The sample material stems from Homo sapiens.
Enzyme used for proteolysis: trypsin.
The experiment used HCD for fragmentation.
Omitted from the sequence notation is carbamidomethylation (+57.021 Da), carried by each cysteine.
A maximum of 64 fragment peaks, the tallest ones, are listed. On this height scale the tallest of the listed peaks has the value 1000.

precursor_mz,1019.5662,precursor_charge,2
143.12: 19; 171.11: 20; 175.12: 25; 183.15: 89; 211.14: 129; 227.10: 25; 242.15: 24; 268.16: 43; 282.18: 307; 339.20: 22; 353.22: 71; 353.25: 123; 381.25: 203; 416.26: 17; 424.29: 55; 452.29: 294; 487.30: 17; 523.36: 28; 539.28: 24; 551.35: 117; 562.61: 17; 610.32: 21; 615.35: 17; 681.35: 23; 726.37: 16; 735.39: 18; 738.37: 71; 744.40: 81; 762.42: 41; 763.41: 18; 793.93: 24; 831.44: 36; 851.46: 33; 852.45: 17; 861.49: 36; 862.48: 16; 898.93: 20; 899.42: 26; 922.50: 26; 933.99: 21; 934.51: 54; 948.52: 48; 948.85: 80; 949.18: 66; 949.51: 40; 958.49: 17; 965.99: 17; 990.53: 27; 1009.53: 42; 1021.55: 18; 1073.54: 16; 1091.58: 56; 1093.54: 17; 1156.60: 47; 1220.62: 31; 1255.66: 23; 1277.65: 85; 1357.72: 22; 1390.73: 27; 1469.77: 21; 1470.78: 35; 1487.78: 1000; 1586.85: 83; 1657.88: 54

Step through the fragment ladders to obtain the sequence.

The precursor sits at m/z 1019.5662 with charge 2+, so the neutral mass is 2037.118 Da.

y series | from C-terminus | start H2O + H+ (19.018):
y1 175.12: +156.10 = R
y3 416.26: +241.14 = a gap, perhaps L/I + Q
y4 487.30: +71.04 = A
y5 615.35: +128.05 = Q
y6 762.42: +147.07 = F
y7 861.49: +99.07 = V
y8 990.53: +129.04 = E
y9 1091.58: +101.05 = T
y10 1220.62: +129.04 = possibly E
y11 1277.65: +57.03 = G
y12 1390.73: +113.08 = L/I
y13 1487.78: +97.05 = P
y14 1586.85: +99.07 = V
y15 1657.88: +71.03 = A
The gap from the last y ion to the whole peptide (MH+) is 380.25, which corresponds to residues not identified by this step

Take a proton (1.007) as the start and read the b series from the N-terminus:
b2 171.11: +170.10 = a gap, perhaps A + V, or G + L/I
b3 268.16: +97.05 = P
b4 381.25: +113.09 = L/I
b5 452.29: +71.04 = A
b6 551.35: +99.06 = V

Sequence with mass gaps: <gap 170.10>PLAVPLG<gap 129.04>TEVFQA<gap 241.14>R. L stands for leucine or isoleucine, which have the same mass.

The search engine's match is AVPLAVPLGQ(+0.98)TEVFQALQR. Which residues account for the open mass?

170.10 = AV (calculated 170.106)
129.04 = Q(+0.98) (calculated 129.043)
241.14 = LQ (calculated 241.143)
The whole peptide comes to 2037.126 Da, against 2037.118 measured.

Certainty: 99%
Marked peaks:
1487.78  y13
282.18  internal-PLA
452.29  b5
381.25  b4
211.14  internal-PL
353.25  a4
551.35  b6
183.15  internal-PL-CO
1277.65  y11
1586.85  y14
744.40  y13^2+
1091.58  y9
424.29  a5
934.51  y17^2+
1657.88  y15
268.16  b3
762.42  y6
861.49  y7
1470.78  y13-H2O iso1
1220.62  y10
523.36  a6
1390.73  y12
990.53  y8
175.12  y1
242.15  internal-LQ
793.93  y14^2+
1469.77  y13-H2O
171.11  b2
143.12  a2
735.39  y13-H2O^2+
615.35  y5
487.30  y4
416.26  y3